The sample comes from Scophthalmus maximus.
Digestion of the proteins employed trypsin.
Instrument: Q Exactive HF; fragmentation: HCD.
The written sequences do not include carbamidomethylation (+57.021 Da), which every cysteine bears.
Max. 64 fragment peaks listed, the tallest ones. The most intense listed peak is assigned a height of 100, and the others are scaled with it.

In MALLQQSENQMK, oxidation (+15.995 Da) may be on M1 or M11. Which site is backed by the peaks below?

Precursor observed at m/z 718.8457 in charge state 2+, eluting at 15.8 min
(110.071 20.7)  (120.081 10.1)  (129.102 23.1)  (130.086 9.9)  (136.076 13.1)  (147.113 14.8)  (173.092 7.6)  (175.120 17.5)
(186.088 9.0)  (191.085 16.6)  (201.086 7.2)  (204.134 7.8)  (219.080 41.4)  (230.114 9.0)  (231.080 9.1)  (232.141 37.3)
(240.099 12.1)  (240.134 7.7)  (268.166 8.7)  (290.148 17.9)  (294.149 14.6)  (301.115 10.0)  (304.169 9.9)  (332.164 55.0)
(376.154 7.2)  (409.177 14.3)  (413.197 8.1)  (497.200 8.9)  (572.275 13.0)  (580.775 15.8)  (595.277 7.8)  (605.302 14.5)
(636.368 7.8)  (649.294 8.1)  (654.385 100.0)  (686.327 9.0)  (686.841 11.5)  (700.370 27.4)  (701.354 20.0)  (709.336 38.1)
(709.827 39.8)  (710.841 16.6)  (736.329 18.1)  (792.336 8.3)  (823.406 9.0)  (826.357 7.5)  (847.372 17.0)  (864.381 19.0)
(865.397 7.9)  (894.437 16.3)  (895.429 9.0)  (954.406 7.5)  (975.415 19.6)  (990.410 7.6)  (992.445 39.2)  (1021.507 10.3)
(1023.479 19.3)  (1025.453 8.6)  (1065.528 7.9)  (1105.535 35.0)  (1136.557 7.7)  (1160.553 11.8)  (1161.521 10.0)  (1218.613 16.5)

b2 at 219.080, b3 at 332.164 and y8 at 992.445: consistent with M1, not with M11. The peptide is M(ox)ALLQQSENQMK; the site is M1.

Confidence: near certain, 99%
Assignments: 147.11 (y1), 649.29 (y5), 736.33 (y6), 864.38 (y7), 992.45 (y8), 1105.54 (y9), 1218.61 (y10), 219.08 (b2), 332.16 (b3), 701.35 (b6), 129.10 (y1-H2O), 130.09 (y1-NH3), 847.37 (y7-NH3), 975.42 (y8-NH3), 268.17 (b3-CH4SO), 191.09 (a2), 304.17 (a3)